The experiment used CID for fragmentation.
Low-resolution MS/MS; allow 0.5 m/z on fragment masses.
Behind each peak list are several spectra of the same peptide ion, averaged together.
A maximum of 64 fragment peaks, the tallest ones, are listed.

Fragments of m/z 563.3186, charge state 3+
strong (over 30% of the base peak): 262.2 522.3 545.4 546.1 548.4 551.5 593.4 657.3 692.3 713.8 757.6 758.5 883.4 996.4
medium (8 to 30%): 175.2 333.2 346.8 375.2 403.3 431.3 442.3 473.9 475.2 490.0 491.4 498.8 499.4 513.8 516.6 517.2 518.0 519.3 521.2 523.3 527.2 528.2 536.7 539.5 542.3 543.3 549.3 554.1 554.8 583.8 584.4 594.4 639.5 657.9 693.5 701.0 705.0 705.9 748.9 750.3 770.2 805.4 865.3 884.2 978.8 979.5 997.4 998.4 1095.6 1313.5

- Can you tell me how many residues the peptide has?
  The peptide has 16 residues.

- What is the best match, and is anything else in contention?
  LNGADSVLLIVAM[Oxidation]LSR
How sure: 0.99

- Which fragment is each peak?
  175.2: y1, 262.2: y2, 346.8: y6²⁺, 375.2: y3, 403.3: y7²⁺, 442.3: b9²⁺, 490.0: b10-H2O²⁺, 498.8: b10²⁺, 516.6: y9²⁺, 522.3: y4, 523.3: y4+i, 539.5: b11-H2O²⁺, 548.4: b11²⁺, 583.8: b12²⁺, 593.4: y5, 594.4: y5+i, 657.3: b7 or b13²⁺, 692.3: y6, 705.0: b14-H2O²⁺, 713.8: b14²⁺, 757.6: b15²⁺, 770.2: b8, 805.4: y7, 883.4: b9, 996.4: b10, 997.4: b10+i, 1095.6: b11, 1313.5: b13

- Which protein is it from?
  Multifunctional tryptophan biosynthesis protein (trp1, Q92370), residues 393 to 408.

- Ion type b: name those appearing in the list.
  b8, b9, b10, b11, b12, b13, b14 and b15.

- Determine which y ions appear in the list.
  y1, y2, y3, y4, y5, y6, y7 and y9.

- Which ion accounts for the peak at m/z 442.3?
  That peak, m/z 442.3, is b9²⁺: the first 9 residues (LNGADSVLL), charge 2+.